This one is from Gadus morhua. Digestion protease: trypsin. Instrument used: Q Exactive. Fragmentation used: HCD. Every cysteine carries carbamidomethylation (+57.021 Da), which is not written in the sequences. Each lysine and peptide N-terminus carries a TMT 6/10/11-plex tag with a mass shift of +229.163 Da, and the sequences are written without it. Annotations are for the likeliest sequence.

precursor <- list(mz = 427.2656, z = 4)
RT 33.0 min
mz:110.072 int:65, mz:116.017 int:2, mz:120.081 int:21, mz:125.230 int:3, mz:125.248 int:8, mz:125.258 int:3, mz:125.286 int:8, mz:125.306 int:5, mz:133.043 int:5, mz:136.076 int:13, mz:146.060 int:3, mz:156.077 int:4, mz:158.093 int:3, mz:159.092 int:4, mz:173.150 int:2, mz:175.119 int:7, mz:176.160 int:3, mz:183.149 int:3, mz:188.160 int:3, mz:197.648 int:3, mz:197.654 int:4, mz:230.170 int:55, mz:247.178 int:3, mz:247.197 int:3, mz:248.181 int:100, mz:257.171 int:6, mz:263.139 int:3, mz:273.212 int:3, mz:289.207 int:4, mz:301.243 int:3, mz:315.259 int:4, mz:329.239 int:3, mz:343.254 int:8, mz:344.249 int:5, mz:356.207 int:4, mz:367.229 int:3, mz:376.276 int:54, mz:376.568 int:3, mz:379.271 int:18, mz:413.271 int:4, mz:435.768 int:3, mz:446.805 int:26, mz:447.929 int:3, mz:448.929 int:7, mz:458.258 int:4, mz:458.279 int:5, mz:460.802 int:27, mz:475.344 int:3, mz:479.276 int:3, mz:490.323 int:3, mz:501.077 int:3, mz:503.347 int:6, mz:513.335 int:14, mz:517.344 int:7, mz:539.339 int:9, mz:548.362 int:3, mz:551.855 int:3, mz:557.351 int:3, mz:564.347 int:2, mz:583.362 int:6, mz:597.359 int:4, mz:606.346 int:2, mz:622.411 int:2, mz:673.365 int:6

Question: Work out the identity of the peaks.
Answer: 376.276 y1, 513.335 y2, 257.171 y2^2, 673.365 y3, 379.271 b3^2, 460.802 b4^2, 517.344 b5^2, 597.359 b6^2, 110.072 imm. H, 133.043 imm. C(cam), 136.076 imm. Y, 230.170 tag ion

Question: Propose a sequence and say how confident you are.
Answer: KLGYICHK
Match confidence: near certain, 98%

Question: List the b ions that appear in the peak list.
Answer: b3, b4, b5 and b6.

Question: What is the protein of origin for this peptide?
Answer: Mannose receptor, C type 1b (mrc1b, A0A8C5AJY3), residues 316 to 323.

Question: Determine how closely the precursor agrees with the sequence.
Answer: The m/z should be 427.2652 in theory, so the error is +0.9 ppm.

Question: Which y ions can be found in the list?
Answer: y1, y2 and y3.